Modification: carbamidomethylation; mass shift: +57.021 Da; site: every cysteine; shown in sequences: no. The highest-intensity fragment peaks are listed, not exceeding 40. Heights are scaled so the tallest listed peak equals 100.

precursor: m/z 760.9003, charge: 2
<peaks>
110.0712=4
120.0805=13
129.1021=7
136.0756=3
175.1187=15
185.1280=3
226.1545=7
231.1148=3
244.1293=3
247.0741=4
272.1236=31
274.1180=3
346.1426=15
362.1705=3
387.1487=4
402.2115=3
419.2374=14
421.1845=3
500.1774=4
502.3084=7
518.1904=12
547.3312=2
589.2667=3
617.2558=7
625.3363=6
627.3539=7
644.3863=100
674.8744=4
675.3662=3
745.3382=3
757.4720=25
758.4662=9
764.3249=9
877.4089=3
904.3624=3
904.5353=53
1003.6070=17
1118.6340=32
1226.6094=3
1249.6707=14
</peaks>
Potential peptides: {"GDVMDVFIPKPFR": "almost certain"}
PTMs: none
Intensity explained: 90%
Protein: TAR DNA-binding protein 43 (TARDBP, Q13148)
Location: 215-227
Precursor neutral mass: 1519.786 Da
Order not fixed by the main ion series: G1-D2, P11-F12
Peaks accounted for:
m/z 644.3863: y(5)
m/z 904.5353: y(7)
m/z 1118.6340: y(9)
m/z 272.1236: b(3)
m/z 757.4720: y(6)
m/z 1003.6070: y(8)
m/z 346.1426: int DVM
m/z 175.1187: y(1)
m/z 419.2374: y(3)
m/z 1249.6707: y(10)
m/z 120.0805: Imm-F
m/z 518.1904: b(5)
m/z 764.3249: b(7)
m/z 226.1545: int PK
m/z 617.2558: b(6)
m/z 502.3084: y(8)^2
m/z 627.3539: y(5)-17
m/z 625.3363: y(10)^2
m/z 500.1774: b(5)-18
m/z 247.0741: int MD
m/z 674.8744: y(11)^2
m/z 589.2667: a(6)
m/z 402.2115: y(3)-17
m/z 362.1705: int DVF
m/z 244.1293: a(3)
m/z 231.1148: int VM
m/z 877.4089: b(8)
m/z 547.3312: y(4)

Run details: The sample material stems from Homo sapiens. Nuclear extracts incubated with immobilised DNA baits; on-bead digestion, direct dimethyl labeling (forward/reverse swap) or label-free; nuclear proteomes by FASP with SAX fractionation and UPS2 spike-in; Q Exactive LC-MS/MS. Experimental condition: strain: K562; treatment: none (nuclear proteome); extract: nuclear extract, FASP digest; method: label-free, SAX fractionation; fraction: SAX pH 6. Fragmentation by HCD.